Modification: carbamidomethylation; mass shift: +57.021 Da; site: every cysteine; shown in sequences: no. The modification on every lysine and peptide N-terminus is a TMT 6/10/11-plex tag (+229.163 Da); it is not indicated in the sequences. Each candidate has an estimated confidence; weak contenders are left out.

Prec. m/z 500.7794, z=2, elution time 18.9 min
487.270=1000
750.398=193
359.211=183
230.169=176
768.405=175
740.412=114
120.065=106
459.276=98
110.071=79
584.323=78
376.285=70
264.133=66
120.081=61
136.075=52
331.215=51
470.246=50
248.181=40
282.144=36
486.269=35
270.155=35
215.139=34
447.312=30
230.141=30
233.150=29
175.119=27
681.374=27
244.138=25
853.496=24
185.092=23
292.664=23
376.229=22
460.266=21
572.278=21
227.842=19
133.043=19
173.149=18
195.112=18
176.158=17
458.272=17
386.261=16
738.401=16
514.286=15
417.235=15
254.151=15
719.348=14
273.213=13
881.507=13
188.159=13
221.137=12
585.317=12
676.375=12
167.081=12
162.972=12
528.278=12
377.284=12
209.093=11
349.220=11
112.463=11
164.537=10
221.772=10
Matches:
1. EQPPSLT, 0.98
Monoisotopic mass: 999.5440 Da | Mass error: +0.3 ppm | Bonds covered: 6 of 6 | Source protein: Coagulation factor XII (F12, P00748) | Location: 346-352 | Observed mass: 999.544 Da | Peptide ends: one end was not made by the enzyme | Residues the ladder does not order: none
Peaks accounted for:
120.065 y1
167.081 internal-PS-H2O
185.092 internal-PS
195.112 internal-PP
215.139 y2-H2O
230.169 intact tag
233.150 y2
264.133 internal-PPS-H2O
282.144 internal-PPS
331.215 a1
359.211 b1
417.235 y4
459.276 a2
470.246 b2-NH3
487.270 b2
514.286 y5
584.323 b3
681.374 b4
740.412 a5
750.398 b5-H2O
768.405 b5

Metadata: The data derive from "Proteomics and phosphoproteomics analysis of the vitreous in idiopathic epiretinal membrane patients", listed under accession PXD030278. The sample was sourced from Homo sapiens. Sample details: material: vitreous humor. The proteins underwent trypsin digestion. Instrument: Orbitrap Exploris 480 (fragmentation by HCD).